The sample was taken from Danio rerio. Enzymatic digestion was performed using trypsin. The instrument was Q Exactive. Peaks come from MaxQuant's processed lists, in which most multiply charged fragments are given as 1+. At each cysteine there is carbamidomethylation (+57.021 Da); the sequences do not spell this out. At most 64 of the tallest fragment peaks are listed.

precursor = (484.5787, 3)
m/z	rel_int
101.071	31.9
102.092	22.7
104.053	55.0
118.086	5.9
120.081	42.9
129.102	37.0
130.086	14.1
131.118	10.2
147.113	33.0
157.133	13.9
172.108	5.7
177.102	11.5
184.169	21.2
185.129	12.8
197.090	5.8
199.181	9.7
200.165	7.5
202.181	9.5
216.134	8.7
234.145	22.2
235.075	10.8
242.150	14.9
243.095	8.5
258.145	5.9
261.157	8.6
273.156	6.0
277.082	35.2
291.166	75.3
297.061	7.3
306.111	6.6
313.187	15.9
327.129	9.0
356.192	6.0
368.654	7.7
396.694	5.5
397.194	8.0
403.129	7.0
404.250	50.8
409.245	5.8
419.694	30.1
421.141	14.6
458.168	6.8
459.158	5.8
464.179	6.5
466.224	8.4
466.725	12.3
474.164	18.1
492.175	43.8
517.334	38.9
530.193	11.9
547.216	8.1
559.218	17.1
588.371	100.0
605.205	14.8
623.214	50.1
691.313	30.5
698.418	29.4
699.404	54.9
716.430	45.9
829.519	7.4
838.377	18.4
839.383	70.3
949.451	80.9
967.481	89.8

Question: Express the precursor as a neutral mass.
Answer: Evaluating 3 × (m/z − 1.00728) gives 1450.714 Da.

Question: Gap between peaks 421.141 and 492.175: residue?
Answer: Taking the difference yields 71.034, in agreement with alanine (A), residue mass 71.037.

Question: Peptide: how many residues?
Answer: 14 residues long.

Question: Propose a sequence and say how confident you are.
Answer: M[+15.9949]SADAMLQALLGSK, probability 0.98

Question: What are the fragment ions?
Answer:
101.071  imm(Q)
104.053  imm(M)
129.102  y1-H2O+
130.086  y1-NH3+
147.113  y1+
157.133  internal AL-CO
185.129  internal AL
216.134  y2-H2O+
234.145  y2+
235.075  b2+
242.150  internal LQ
258.145  internal LGS
273.156  y3-H2O+
291.166  y3+
306.111  b3+
313.187  internal LQA
403.129  b4-H2O+
404.250  y4+
421.141  b4+
464.179  a5+
474.164  b5-H2O+
492.175  b5+
517.334  y5+
559.218  b6-CH4SO+
588.371  y6+
605.205  b6-H2O+
623.214  b6+
698.418  y7-H2O+
699.404  y7-NH3+
716.430  y7+
829.519  y8+

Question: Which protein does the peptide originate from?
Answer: Troponin I type 2a (Skeletal, fast), tandem duplicate 4 isoform X1 (tnni2a.4, A0A8M2BA47), residues 115 to 128 (shared; other genes: 1).

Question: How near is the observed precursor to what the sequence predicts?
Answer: The m/z should be 484.5793 in theory, so the error is -1.2 ppm.

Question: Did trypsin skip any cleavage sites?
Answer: It has none.

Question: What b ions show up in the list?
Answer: b2, b3, b4, b5 and b6.